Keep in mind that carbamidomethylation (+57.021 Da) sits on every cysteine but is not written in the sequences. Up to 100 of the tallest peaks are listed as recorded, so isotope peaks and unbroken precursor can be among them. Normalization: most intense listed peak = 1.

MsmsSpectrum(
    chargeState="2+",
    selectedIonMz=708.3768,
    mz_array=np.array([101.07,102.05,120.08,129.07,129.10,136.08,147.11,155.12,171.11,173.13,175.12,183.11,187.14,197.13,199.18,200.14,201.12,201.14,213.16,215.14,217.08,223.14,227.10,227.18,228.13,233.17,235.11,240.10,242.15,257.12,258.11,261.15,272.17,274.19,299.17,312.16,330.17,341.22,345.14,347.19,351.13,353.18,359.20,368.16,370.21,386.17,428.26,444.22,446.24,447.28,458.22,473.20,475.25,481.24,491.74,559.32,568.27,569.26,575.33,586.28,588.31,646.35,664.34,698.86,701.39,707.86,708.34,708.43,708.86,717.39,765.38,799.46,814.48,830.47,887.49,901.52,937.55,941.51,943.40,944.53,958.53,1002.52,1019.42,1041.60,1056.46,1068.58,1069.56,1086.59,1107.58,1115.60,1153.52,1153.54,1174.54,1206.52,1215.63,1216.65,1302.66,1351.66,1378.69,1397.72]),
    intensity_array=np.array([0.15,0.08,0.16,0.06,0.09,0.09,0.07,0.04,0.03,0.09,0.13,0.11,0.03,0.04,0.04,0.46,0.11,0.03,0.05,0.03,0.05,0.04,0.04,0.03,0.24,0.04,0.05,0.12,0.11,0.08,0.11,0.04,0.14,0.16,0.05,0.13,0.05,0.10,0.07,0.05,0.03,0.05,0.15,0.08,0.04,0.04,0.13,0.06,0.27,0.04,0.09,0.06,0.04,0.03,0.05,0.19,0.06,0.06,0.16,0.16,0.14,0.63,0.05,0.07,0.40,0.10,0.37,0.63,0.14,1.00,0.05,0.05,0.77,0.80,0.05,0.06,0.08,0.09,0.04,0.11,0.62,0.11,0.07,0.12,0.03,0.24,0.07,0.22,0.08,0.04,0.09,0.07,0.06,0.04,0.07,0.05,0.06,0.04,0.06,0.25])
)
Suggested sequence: LSEQQLASLSSPR
Assignment confidence: high
Mods: none; Precursor error: -1.8 ppm; Matched intensity: 49%; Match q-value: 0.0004; Order not fixed by the main ion series: none
Assigned peaks: 175.12 [y1], 272.17 [y2], 359.20 [y3], 446.24 [y4], 559.32 [y5], 646.35 [y6], 717.39 [y7], 830.47 [y8], 958.53 [y9], 1086.59 [y10], 1215.63 [y11], 1302.66 [y12], 201.12 [b2], 330.17 [b3], 458.22 [b4], 586.28 [b5], 941.51 [y9-NH3], 1068.58 [y10-H2O], 1069.56 [y10-NH3], 183.11 [b2-H2O], 312.16 [b3-H2O], 568.27 [b5-H2O], 569.26 [b5-NH3], 173.13 [a2], 217.08 [int(SE)], 240.10 [int(EQ-H2O)], 242.15 [int(QL)], 257.12 [int(QQ)], 258.11 [int(EQ)], 345.14 [int(SEQ)], 368.16 [int(EQQ-H2O)], 370.21 [int(QQL)], 386.17 [int(EQQ)], 473.20 [int(SEQQ)], 101.07 [imm Q], 102.05 [imm E]

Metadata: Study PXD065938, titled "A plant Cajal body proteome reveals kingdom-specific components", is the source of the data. The sample material stems from Nicotiana benthamiana. Recorded for this sample: material: leaf nuclear fractions and isolated Cajal bodies; extract: fluorescence-activated sorted nuclei and particles, crosslink reversed; method: label-free, Orbitrap Exploris 480, top20 HCD; pooled peak list. Cleavage enzyme: trypsin. Where isotope peaks gave a fragment's charge, it was converted to its singly charged m/z.